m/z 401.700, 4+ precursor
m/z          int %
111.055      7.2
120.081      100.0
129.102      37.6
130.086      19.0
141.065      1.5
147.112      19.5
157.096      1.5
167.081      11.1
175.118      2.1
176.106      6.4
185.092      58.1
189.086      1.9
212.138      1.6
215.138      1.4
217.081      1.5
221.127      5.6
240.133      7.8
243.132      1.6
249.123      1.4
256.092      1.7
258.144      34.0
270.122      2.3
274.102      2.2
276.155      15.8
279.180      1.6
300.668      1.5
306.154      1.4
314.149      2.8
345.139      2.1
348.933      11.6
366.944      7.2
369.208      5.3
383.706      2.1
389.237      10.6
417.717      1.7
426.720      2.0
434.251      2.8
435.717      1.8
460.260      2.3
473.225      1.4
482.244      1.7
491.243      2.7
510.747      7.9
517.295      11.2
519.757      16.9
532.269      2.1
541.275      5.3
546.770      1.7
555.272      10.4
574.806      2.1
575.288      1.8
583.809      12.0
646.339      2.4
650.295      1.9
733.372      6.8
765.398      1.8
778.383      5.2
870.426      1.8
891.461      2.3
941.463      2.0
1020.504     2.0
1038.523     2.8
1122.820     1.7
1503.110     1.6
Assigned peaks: 147.112 = y1 +K | 276.155 = y2 +E | 389.237 = y3 +I | 517.295 = y5 +GA | 646.339 = y6 +E | 733.372 = y7 +S | 870.426 = y8 +H | 435.717 = y8^2+ | 941.463 = y9 +A | 1038.523 = y10 +P | 519.757 = y10^2+ | 583.809 = y11^2+ +K | 129.102 = y1-H2O | 130.086 = y1-NH3 | 258.144 = y2-H2O | 426.720 = y8-H2O^2+ | 1020.504 = y10-H2O | 574.806 = y11-H2O^2+ | 575.288 = y11-NH3^2+ | 189.086 = SE-CO internal | 215.138 = IE-CO internal | 217.081 = SE internal | 243.132 = IE internal | 256.092 = SEG-H2O internal | 274.102 = SEG internal | 306.154 = PAH internal | 345.139 = SEGA internal | 434.251 = KPAH internal | 120.081 = imm F
Top hit: (+42.01)-FTM(+15.99)KPAHSEGAIEK
Probability correct: 0.80
Alternatives: FTM(+15.99)K(+42.01)PAHSEGAIEK - 0.20
Positional isomers that this scan does not fully resolve.
Measured neutral mass: 1602.771 Da

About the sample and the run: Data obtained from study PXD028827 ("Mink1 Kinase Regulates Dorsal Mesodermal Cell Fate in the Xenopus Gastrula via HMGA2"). This sample is of Xenopus tropicalis origin. Uninjected control and mink1 CRISPR (crispant) embryos were collected at gastrula stages 10, 11.5 and 12 (stage 12 crispants split into phenotypic and normal-looking embryos) for proteomics to find mink1 targets, each sample analysed as an enriched fraction and its flow-through. Experimental condition: material: whole embryo lysate, soluble fraction; genotype: mink1 crispant; treatment: Cas9 with mink1 sgRNA injection; time: stage 12. Acquisition instrument: LTQ Orbitrap Elite.